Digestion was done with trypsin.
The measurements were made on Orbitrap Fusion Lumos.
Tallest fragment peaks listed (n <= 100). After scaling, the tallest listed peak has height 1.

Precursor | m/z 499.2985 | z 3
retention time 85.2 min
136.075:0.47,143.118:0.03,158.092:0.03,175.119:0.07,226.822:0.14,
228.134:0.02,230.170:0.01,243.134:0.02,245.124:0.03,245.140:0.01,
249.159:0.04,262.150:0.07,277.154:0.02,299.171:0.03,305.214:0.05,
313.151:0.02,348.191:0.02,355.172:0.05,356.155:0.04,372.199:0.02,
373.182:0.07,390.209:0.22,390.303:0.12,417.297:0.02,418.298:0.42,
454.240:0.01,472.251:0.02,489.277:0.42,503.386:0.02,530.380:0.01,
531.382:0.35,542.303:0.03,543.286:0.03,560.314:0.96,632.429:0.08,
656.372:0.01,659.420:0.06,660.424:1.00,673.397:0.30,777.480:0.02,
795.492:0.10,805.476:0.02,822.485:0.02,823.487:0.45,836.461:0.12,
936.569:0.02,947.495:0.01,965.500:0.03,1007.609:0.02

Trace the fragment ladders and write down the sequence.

The precursor at m/z 499.2985, charge 3+, has a neutral mass of 1494.874 Da.

Take water plus a proton (19.018) as the start and read the y series from the C-terminus:
y1 175.119: +156.101 = R
y2 262.150: +87.031 = S
y3 390.209: +128.059 = Q
y4 489.277: +99.068 = V
y5 560.314: +71.037 = A
y6 673.397: +113.083 = L/I
y7 836.461: +163.064 = Y
y8 965.500: +129.039 = E
From the last y ion up to MH+: 530.38 = maybe L/I + L/I, after taking off the terminal +304.21

b ladder (N-terminus first), start = proton (1.007):
b1 418.298: +417.291 = L/I with the terminal +304.21
b2 531.382: +113.084 = L/I
b3 660.424: +129.042 = E
b4 823.487: +163.063 = Y
b5 936.569: +113.082 = L/I
b6 1007.609: +71.040 = A

Match: [+304.2071]-ILEYLAVQSR, calculated mass 1494.873 Da. The masses do not tell L from I, so that choice is not read from the ladders.

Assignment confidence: near certain
Marked peaks: 136.075: immonium Y, 158.092: y1-17, 175.119: y1, 228.134: int VQ, 243.134: int LE, 245.124: y2-17, 245.140: y4(2+), 249.159: int YL-28, 262.150: y2, 277.154: int YL, 299.171: int AVQ, 305.214: cleaved tag, 348.191: int YLA, 372.199: y3-18, 373.182: y3-17, 390.209: y3, 390.303: a1, 418.298: b1, 472.251: y4-17, 489.277: y4, 503.386: a2, 531.382: b2, 542.303: y5-18, 543.286: y5-17, 560.314: y5, 632.429: a3, 656.372: y6-17, 660.424: b3, 673.397: y6, 795.492: a4, 805.476: b4-18, 823.487: b4, 836.461: y7, 936.569: b5, 947.495: y8-18, 965.500: y8, 1007.609: b6